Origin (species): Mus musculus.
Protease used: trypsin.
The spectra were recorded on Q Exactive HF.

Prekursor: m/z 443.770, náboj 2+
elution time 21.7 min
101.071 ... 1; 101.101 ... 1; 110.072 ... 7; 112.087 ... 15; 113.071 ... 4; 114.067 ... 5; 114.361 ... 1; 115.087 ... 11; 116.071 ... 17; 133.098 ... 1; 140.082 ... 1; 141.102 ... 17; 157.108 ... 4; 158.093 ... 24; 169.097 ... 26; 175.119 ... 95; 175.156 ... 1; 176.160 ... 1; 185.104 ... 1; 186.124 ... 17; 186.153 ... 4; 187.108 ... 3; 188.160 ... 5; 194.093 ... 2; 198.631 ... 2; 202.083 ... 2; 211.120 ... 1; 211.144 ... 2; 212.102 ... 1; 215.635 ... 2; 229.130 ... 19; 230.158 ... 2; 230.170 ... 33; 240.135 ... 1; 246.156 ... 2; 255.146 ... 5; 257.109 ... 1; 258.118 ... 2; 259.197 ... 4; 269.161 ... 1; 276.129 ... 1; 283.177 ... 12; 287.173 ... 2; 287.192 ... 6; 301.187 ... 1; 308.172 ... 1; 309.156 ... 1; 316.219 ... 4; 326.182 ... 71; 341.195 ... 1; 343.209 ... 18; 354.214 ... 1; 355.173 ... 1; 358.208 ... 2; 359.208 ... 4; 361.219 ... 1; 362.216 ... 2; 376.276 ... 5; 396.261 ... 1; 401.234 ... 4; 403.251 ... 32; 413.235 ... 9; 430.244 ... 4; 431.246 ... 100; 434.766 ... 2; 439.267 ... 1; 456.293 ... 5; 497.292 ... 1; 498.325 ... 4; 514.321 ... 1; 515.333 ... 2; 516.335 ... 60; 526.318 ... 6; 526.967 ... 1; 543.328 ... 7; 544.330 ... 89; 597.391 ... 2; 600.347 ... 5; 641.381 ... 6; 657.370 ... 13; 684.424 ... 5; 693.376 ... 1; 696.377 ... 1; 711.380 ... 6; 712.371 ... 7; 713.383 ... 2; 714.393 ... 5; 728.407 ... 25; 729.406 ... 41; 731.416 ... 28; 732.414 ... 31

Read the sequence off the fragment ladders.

For the precursor at m/z 443.770 in charge state 2+, the neutral mass is 885.525 Da.

y series, C-terminal end first, starting from the mass of water plus a proton (19.018):
y1 175.119: +156.101 = R
y2 246.156: +71.037 = A
y3 343.209: +97.053 = P
y4 456.293: +113.084 = L/I
y5 543.328: +87.035 = S
y6 600.347: +57.019 = G
From the final y ion to the whole peptide (MH+): 286.19 = G with the terminal +229.16

From a start of one proton (1.007), the b ions read from the N-terminal end:
b1 287.192: +286.185 = G with the terminal +229.16
b3 431.246: +144.054 = a gap that may be G + S (this step gives no order)
b4 544.330: +113.084 = L/I
b5 641.381: +97.051 = P
Gap from the last b ion to MH+ - H2O: 227.14 = a gap that may be A + R, or L/I + N, or Q + V (this step gives no order)

This spectrum was matched to [TMT6plex]-GGSLPAR, which has a computed mass of 885.524 Da. The ladders do not distinguish L from I.

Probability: 99%
Explained peaks:
  112.087 Imm-R-NH3
  141.102 internal PA-CO
  157.108 y1-H2O
  158.093 y1-NH3
  169.097 internal PA
  175.119 y1
  211.144 internal LP
  229.130 y2-NH3
  230.170 tag ion
  246.156 y2
  259.197 a1
  287.192 b1
  316.219 a2
  326.182 y3-NH3
  343.209 y3
  403.251 a3
  413.235 b3-H2O
  431.246 b3
  434.766 precursor-H2O 2+
  439.267 y4-NH3
  456.293 y4
  516.335 a4
  526.318 b4-H2O
  543.328 y5
  544.330 b4
  600.347 y6
  641.381 b5